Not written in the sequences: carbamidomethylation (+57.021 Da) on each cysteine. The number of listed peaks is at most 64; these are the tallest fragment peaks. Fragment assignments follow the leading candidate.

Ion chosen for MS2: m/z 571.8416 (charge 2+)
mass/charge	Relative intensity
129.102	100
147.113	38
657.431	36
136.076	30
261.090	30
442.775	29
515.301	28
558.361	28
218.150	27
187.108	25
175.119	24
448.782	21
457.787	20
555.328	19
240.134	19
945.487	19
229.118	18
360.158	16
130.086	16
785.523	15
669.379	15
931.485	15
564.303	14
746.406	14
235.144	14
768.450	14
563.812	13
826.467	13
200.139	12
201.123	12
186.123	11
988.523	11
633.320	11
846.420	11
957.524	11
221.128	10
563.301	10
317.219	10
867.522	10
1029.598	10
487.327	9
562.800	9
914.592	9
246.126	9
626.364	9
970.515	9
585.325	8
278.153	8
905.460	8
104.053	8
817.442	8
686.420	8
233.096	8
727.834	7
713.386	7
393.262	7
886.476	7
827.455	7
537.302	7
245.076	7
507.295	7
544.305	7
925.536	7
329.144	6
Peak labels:
147.11 y1 +K
218.15 y2 +A
317.22 y3 +V
487.33 y5 +GI
558.36 y6 +A
657.43 y7 +V
785.52 y8 +K
393.26 y8++
457.79 y9++ +E
1029.60 y10 +D
515.30 y10++
229.12 b2 +ID
585.33 b5 +EKV
713.39 b7 +AG
826.47 b8 +I
925.54 b9 +V
129.10 y1-H2O
130.09 y1-NH3
200.14 y2-H2O
448.78 y9-H2O++
201.12 a2
Possible peptides:
  IDEKVAGIVAK (99%)
Chemical formula: C51H91N13O16; Backbone bonds with an ion: 10 of 10; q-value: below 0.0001; Protein: Proline--tRNA ligase (proS, A0A412XRI2); Species: Bacteroides intestinalis; Precursor neutral mass: 1141.669 Da; Order not fixed by the main ion series: none

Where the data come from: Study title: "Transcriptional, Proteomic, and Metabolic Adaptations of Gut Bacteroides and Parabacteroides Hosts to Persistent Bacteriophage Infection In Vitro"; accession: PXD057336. The proteins underwent trypsin digestion. These are HCD spectra acquired on Orbitrap Exploris 480.